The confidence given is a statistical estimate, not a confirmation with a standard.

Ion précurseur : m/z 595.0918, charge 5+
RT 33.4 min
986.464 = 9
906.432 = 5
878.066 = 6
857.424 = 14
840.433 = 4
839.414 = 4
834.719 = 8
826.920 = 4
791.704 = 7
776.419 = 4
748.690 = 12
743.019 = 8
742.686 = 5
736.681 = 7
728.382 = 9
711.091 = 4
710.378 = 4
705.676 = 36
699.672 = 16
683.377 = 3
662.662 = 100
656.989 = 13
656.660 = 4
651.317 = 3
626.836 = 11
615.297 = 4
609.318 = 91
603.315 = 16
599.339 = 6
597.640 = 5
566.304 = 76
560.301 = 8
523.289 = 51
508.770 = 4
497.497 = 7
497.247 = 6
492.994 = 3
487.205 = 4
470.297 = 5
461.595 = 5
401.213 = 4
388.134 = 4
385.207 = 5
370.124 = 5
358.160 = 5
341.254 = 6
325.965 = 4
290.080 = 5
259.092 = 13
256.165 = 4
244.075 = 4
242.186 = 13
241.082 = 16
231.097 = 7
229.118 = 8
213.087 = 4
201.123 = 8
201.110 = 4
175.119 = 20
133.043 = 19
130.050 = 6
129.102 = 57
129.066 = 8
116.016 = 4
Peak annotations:
* 175.119 = y(1)
* 401.213 = y(3)
* 201.110 = y(3)(2+)
* 508.770 = y(8)(2+)
* 461.595 = y(11)(3+)
* 523.289 = y(13)(3+)
* 566.304 = y(14)(3+)
* 609.318 = y(15)(3+)
* 662.662 = y(16)(3+)
* 705.676 = y(17)(3+)
* 748.690 = y(18)(3+)
* 791.704 = y(19)(3+)
* 834.719 = y(20)(3+)
* 242.186 = b(2)
* 341.254 = b(3)
* 470.297 = b(4)
* 599.339 = b(5)
* 728.382 = b(6)
* 857.424 = b(7)
* 986.464 = b(8)
* 626.836 = y(10)-NH3(2+)
* 683.377 = y(11)-NH3(2+)
* 840.433 = y(14)-NH3(2+)
* 710.378 = b(6)-H2O
* 839.414 = b(7)-H2O
* 201.123 = internal-VE-CO
* 229.118 = internal-VE
* 231.097 = internal-EE-CO
* 241.082 = internal-EE-H2O
* 259.092 = internal-EE
* 290.080 = internal-EC(cam)
* 358.160 = internal-VEE
* 370.124 = internal-EEE-H2O
* 388.134 = internal-EEE
* 487.205 = internal-VEEE
* 133.043 = immonium C(cam)
Peptide call: LKVEEEEEC(cam)EEGQIPRPRPQHPER
Estimated confidence: 99%
Competing matches: nothing close
Modifications: carbamidomethylation on C9
Molecular formula: C124H199N39O44S
Calculated monoisotopic mass: 2970.4254 Da
Precursor mass error: -0.9 ppm
Intensity explained: 73%
Bonds covered: 14 of 23
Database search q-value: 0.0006
Measured neutral mass: 2970.423 Da
Cleavage: one end was not made by the enzyme
Order not shown by the fragments: L1-K2, G12-Q13, I14-R16, P17-H21, P22-E23

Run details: Recorded for this sample: organism: Glycine max; material: soybean protein isolate; extract: alkaline extraction, acid precipitation, soluble at pH 7.2, ultrafiltration 3 kDa. Proteins were digested with trypsin. The instrument was Orbitrap Exploris 480, and the fragmentation method was HCD.